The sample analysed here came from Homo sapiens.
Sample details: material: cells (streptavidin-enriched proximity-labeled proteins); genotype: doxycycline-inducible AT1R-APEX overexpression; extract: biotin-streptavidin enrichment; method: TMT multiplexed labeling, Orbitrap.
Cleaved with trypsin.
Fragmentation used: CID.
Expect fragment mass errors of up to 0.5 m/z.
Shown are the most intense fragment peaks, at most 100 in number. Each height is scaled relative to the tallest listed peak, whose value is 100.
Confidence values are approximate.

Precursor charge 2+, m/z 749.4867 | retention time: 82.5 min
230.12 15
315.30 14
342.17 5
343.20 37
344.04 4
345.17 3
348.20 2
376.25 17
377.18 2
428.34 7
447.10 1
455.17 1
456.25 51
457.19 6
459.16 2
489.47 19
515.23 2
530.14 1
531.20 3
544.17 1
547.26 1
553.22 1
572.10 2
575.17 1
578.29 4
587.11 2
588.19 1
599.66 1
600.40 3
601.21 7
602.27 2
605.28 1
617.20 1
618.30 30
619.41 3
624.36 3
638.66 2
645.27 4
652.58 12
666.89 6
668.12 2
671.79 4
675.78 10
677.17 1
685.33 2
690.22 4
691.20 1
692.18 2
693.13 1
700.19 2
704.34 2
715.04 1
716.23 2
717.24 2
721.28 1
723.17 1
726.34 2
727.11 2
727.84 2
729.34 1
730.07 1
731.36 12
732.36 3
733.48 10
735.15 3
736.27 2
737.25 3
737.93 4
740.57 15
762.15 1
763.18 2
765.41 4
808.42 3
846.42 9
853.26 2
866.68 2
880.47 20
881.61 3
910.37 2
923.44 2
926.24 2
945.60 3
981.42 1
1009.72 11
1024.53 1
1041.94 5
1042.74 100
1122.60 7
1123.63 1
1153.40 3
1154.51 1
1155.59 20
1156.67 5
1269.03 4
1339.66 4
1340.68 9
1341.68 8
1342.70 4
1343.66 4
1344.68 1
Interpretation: [TMT6plex]-IIPVLDEIK[TMT6plex] 99%
Calculated mass: 1496.9584 Da | Precursor error: +0.3 ppm | Cleavages seen: 8 of 8 | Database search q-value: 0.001 | Species: Homo sapiens | Observed mass: 1496.959 Da | Specificity: one end was not made by the enzyme
What each peak is: a1 315.30; b1 343.20; y1 376.25; y1 isotope 377.18; a2 428.34; b2 456.25; b2 isotope 457.19; y2 489.47; y8++ 578.29; y3-H2O 600.40; y3 618.30; y3 isotope 619.41; a4 624.36; b4 652.58; y4 733.48; parent-H2O++ 740.57; b5 765.41; y5 846.42; b6 880.47; b6 isotope 881.61; y6 945.60; b7 1009.72; y7 1042.74; b8 1122.60; b8 isotope 1123.63; y8 1155.59; y8 isotope 1156.67